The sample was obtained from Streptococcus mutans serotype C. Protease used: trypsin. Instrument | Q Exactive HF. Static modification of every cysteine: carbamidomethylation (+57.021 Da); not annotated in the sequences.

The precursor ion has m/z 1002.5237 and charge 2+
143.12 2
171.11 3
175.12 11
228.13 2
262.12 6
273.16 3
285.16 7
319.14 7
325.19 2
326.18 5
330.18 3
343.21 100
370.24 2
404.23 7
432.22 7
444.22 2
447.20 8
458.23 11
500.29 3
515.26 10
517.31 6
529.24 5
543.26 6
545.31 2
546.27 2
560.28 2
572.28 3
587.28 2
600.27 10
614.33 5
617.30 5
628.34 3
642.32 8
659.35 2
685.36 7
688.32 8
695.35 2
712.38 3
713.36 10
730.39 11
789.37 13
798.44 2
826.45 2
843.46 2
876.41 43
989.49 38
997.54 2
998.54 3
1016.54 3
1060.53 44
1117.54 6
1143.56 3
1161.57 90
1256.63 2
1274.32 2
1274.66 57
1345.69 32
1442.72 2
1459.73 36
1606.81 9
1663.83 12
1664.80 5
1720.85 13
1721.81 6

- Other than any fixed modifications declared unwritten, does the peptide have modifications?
  Nope.

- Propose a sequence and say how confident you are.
  IGIGGFNALTALSTTEDPAR, 0.99

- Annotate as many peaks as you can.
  {"175.12": "y_1 +R", "343.21": "y_3 +PA", "458.23": "y_4 +D", "587.28": "y_5 +E", "688.32": "y_6 +T", "789.37": "y_7 +T", "876.41": "y_8 +S", "989.49": "y_9 +L", "1060.53": "y_10 +A", "1161.57": "y_11 +T", "1274.66": "y_12 +L", "1345.69": "y_13 +A", "1459.73": "y_14 +N", "1606.81": "y_15 +F", "1663.83": "y_16 +G", "1720.85": "y_17 +G", "171.11": "b_2 +IG", "545.31": "b_6", "659.35": "b_7 +N", "730.39": "b_8 +A", "843.46": "b_9 +L", "326.18": "y_3-NH3", "1143.56": "y_11-H2O", "642.32": "b_7-NH3", "712.38": "b_8-H2O", "713.36": "b_8-NH3", "826.45": "b_9-NH3", "997.54": "b_11-H2O", "143.12": "a_2", "517.31": "a_6", "228.13": "internal GIG", "262.12": "internal FN", "285.16": "internal GIGG", "319.14": "internal GFN"}

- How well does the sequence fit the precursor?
  The calculated value is m/z 1002.5235, and the resulting error is +0.2 ppm.

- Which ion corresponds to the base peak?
  At m/z 343.21: y_3, corresponding to the last 3 residues (PAR), charge 1+.